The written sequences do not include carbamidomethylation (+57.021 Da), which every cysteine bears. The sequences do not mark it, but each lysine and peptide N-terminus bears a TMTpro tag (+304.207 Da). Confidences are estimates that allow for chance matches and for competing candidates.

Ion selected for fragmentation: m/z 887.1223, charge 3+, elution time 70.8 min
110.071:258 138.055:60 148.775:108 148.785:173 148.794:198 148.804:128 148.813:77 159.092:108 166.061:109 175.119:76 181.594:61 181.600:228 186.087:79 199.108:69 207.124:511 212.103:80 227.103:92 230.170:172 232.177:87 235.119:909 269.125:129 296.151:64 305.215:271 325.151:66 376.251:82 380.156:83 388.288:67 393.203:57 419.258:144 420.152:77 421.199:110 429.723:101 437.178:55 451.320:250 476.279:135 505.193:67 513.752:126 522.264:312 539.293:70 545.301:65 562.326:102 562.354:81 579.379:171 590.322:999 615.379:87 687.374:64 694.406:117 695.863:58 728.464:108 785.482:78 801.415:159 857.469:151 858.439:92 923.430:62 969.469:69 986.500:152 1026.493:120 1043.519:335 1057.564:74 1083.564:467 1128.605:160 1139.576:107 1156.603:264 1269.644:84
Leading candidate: NGNPNGQGLPHWPEYDQK - 99%
PTMs: only the fixed ones; Calculated mass: 2658.3436 Da; Share of listed intensity explained: 69%; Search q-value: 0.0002; Protein's organism: Mus musculus; Precursor neutral mass: 2658.345 Da; Order taken from the database: P10-H11, P13-E14
Explained peaks: y1+ 451.32, y2+ 579.38, y3+ 694.41, y4+ 857.47, y6+ 1083.56, y7+ 1269.64, b1+ 419.26, b2+ 476.28, b3+ 590.32, b4+ 687.37, b5+ 801.42, b6+ 858.44, b7+ 986.50, b8+ 1043.52, b9+ 1156.60, b11++ 695.86, y2-NH3+ 562.35, b7-NH3+ 969.47, b8-NH3+ 1026.49, b9-NH3+ 1139.58, a3+ 562.33, a9+ 1128.61, internal-GQ 186.09, internal-PE-CO 199.11, internal-PH-CO 207.12, internal-NP 212.10, internal-PE 227.10, internal-PH 235.12, internal-GNP 269.13, internal-PHW 421.20, internal-PEYD 505.19, immonium H 110.07, immonium W 159.09, whole tag 305.22

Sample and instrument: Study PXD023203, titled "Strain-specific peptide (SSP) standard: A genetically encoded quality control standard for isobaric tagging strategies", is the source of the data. Taxonomy: Mus musculus. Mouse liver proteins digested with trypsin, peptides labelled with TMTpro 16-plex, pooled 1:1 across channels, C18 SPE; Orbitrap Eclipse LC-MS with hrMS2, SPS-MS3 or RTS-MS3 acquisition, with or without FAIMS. The sample: material: liver; mixed channels: liver from 8 mouse strains (129S1/SvImJ, A/J, C57BL/6J, CAST/EiJ, NOD/ShiLtJ, NZO/HlLtJ, PWK/PhJ, WSB/EiJ). Enzyme used for proteolysis: trypsin. Tandem mass spectra were obtained on Orbitrap Eclipse by means of HCD fragmentation.